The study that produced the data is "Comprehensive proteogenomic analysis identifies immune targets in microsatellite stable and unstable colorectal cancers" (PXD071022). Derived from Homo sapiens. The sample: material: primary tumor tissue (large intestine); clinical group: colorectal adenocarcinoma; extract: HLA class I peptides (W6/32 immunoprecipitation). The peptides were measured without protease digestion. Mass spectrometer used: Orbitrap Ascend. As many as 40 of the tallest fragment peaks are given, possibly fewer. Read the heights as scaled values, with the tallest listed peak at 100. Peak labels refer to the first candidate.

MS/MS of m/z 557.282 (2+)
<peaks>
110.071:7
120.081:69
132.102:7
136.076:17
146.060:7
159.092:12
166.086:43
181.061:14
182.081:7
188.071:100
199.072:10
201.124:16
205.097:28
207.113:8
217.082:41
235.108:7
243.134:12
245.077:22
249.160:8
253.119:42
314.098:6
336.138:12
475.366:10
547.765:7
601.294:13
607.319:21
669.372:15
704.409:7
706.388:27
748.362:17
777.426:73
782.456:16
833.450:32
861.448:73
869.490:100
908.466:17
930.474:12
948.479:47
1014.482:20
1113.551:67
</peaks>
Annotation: 166.09 -> y1 +F; 253.12 -> y2 +S; 669.37 -> y5 +RFL; 782.46 -> y6 +L; 869.49 -> y7 +S; 245.08 -> b2 +DE; 601.29 -> b5 +SLR; 748.36 -> b6 +F; 861.45 -> b7 +L; 948.48 -> b8 +S; 235.11 -> y2-H2O; 314.10 -> b3-H2O; 930.47 -> b8-H2O; 217.08 -> a2; 833.45 -> a7; 1113.55 -> precursor; 201.12 -> int SL; 120.08 -> imm F
Top hit: DESLRFLSF
Probability correct: 0.99
Modifications: none | Elemental formula: C51H76N12O16 | Calculated monoisotopic mass: 1112.5502 Da | Intensity explained: 60% | Backbone bonds with an ion: 7 of 8 | Source protein: Gamma-tubulin complex component 3 (TUBGCP3, Q96CW5) | Taxon: Homo sapiens | Observed mass: 1112.549 Da | Residues the ladder does not order: D1-E2
Probably co-isolated: DILHQVAMW (2+, m/z 556.78): 205.10 -> y1; 336.14 -> y2; 607.32 -> b5; 706.39 -> b6; 777.43 -> b7; 908.47 -> b8